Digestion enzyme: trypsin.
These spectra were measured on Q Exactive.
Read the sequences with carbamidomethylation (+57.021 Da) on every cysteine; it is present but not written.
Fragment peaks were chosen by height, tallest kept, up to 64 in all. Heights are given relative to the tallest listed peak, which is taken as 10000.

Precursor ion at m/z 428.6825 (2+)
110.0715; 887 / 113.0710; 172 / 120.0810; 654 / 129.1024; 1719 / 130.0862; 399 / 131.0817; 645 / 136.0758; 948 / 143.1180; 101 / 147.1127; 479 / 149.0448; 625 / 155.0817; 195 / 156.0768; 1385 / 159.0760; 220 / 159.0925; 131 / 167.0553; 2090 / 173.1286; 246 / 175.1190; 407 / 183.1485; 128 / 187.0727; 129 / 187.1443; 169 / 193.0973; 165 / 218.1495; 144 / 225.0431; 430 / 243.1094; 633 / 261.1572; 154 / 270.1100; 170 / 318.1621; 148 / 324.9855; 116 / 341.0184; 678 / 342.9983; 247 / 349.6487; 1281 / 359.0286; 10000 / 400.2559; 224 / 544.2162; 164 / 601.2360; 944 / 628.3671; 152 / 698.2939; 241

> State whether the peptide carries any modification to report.
No, nothing to report.

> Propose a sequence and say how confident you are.
GTPGDWSH [0.98]

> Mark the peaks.
110.0715 immonium H; 131.0817 a2+; 156.0768 y1+; 159.0760 b2+; 159.0925 immonium W; 243.1094 y2+; 270.1100 int(PGD); 349.6487 y6++; 544.2162 y4+; 601.2360 y5+; 698.2939 y6+

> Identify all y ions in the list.
y1, y2, y4, y5 and y6.

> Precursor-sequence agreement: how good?
Computed m/z 428.6828, giving -0.8 ppm error.